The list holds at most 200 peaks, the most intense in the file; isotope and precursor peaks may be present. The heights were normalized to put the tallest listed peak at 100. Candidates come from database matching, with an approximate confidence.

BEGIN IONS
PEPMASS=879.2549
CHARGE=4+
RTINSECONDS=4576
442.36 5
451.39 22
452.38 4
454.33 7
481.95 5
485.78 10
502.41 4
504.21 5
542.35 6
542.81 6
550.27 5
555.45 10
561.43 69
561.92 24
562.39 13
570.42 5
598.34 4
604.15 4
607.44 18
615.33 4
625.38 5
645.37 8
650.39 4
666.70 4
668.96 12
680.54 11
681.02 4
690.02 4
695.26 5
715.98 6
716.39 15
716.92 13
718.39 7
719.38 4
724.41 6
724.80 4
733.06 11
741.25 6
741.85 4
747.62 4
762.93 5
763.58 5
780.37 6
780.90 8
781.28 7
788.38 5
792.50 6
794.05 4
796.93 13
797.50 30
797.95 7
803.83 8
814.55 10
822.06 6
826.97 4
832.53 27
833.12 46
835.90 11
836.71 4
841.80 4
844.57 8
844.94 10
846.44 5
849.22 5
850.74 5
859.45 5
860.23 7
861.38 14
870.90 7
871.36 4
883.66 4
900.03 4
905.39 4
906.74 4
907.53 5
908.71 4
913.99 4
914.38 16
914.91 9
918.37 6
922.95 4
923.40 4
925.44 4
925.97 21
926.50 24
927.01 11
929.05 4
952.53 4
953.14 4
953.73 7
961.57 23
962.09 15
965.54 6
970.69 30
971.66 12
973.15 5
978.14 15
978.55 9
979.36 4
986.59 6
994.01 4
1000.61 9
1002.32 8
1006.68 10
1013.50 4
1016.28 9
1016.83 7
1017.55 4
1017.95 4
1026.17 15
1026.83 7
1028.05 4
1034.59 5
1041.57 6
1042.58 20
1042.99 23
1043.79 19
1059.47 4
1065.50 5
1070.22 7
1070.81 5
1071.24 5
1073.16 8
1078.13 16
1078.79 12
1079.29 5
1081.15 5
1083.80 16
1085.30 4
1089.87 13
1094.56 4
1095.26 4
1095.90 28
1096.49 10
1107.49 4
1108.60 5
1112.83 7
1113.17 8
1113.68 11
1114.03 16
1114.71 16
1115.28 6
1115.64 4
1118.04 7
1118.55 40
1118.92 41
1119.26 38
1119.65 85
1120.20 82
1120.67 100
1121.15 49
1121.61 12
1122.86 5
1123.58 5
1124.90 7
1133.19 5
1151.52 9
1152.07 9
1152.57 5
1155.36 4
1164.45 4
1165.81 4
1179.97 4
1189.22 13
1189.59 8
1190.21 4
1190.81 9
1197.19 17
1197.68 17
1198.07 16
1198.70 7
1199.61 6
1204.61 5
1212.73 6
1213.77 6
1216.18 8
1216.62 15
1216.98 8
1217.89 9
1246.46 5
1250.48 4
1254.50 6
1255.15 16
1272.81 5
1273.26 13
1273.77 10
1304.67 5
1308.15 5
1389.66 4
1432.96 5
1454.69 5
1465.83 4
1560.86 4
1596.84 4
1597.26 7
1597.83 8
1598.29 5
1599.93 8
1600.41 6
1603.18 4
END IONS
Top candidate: (+304.21)-K(+304.21)GIVDQSQQAYQEAFEISK(+304.21)K(+304.21)
Estimated probability: 99%
PTMs: a TMTpro tag on the N-terminus, a TMTpro tag on K1, a TMTpro tag on K19 and a TMTpro tag on K20; Elemental formula: C133[13C]28H261N31[15N]8O46; Mass error: -2.3 ppm; Measured neutral mass: 3512.990 Da; Stretches of unproven order: K1-V4, Q6-S7
Ion assignments: y1 451.39, y2 883.66, y3 970.69, y3²⁺ 485.78, y4 1083.80, y5 1212.73, y6²⁺ 680.54, y9²⁺ 844.57, y10²⁺ 925.97, y11²⁺ 961.57, y13²⁺ 1089.87, y15²⁺ 1197.19, y16²⁺ 1255.15, b4 1006.68, b5²⁺ 561.43, b7²⁺ 668.96, b8²⁺ 733.06, b9²⁺ 796.93, b10²⁺ 832.53, b11²⁺ 914.38, b12²⁺ 978.14, b13²⁺ 1042.99, b14²⁺ 1078.13, b15²⁺ 1152.07, b16²⁺ 1216.62, y1+i 452.38, y3+i 971.66, y5+i 1213.77

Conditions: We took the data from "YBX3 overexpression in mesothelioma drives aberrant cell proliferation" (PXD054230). The sample is from Homo sapiens. The sample: material: cultured cells; mixed conditions: mesothelioma patient-derived cell lines 7T, 8T, 13T and healthy primary control cells. The protein sample was treated with trypsin for digestion. The measurements used Orbitrap Fusion Lumos as the mass spectrometer and CID for fragmentation. Low-resolution MS/MS; allow 0.5 m/z on fragment masses.